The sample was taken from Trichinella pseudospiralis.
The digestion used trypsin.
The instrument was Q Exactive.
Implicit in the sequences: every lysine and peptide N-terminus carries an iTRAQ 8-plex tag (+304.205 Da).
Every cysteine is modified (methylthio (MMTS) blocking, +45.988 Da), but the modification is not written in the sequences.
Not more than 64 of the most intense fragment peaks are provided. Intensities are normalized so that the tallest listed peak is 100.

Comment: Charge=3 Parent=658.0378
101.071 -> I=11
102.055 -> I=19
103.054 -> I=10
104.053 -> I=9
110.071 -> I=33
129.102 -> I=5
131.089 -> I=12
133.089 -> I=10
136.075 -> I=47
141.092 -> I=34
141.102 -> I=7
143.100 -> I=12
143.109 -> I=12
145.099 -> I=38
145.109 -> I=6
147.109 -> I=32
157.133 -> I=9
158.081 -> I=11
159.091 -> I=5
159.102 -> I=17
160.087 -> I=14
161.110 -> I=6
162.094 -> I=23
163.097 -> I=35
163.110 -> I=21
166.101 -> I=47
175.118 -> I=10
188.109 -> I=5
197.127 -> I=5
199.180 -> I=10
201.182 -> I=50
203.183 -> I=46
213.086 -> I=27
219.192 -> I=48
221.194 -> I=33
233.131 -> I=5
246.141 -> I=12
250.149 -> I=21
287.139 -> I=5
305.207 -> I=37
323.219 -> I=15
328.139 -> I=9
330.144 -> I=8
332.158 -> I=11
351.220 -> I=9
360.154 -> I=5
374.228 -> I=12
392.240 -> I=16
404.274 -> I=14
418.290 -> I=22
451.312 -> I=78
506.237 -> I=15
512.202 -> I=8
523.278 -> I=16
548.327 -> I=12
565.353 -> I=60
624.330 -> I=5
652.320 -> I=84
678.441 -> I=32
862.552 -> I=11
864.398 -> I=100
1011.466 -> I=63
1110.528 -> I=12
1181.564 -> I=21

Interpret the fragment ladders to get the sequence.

Precursor at m/z 658.0378 and 3+, hence neutral mass 1971.092 Da.

y series, C-terminal residue first, counted from water plus a proton (19.018):
y1 451.312: +432.294 = K(+304.21)
y2 565.353: +114.041 = N
y3 678.441: +113.088 = L/I
y5 862.552: +184.111 = perhaps A + L/I (order unknown)
From the last y ion to the intact peptide (MH+): 1109.55 = a gap, not read here

b ladder, starting at 1.007 for a proton, read from the N-terminus:
b1 392.240: +391.233 = S with the terminal +304.21
b2 523.278: +131.038 = M
b3 652.320: +129.042 = E
b5 864.398: +212.078 = perhaps D + P (order unknown)
b6 1011.466: +147.068 = F
b7 1110.528: +99.062 = V
b8 1181.564: +71.036 = A

From b 1181.564, y 678.441 and the neutral mass: 113.10 = L/I

Combined: SME<212.078>FVALLNK. These steps give only the mass of each gap. I and L are not distinguished.

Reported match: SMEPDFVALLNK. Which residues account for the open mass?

The gap of 212.078 is PD, calculated 212.080.
Its calculated mass is 1971.096 Da, and the precursor gives 1971.092.

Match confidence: very strong
Assigned peaks:
mz,ion
102.055,immonium E
104.053,immonium M
305.207,intact tag
392.240,b1
451.312,y1
523.278,b2
548.327,y2-NH3
565.353,y2
624.330,a3
652.320,b3
678.441,y3
862.552,y5
864.398,b5
1011.466,b6
1110.528,b7
1181.564,b8